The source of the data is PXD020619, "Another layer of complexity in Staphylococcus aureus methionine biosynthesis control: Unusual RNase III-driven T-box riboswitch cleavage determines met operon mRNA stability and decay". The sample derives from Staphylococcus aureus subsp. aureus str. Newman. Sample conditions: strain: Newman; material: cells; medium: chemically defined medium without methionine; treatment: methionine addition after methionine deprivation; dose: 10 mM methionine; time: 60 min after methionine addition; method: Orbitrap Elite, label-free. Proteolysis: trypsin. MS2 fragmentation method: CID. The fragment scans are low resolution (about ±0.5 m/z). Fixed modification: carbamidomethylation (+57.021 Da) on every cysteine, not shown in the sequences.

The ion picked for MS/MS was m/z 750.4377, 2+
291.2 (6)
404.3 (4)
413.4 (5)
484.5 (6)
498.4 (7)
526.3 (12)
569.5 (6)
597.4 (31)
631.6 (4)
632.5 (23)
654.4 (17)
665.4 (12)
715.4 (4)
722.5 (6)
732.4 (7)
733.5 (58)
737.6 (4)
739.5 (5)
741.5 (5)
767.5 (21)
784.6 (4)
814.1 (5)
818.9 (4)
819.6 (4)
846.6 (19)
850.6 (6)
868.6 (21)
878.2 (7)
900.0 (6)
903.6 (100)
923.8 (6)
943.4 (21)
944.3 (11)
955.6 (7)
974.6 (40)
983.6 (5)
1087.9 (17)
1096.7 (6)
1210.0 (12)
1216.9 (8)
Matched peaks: none made
Call: unassigned
Neutral mass: 1498.861 Da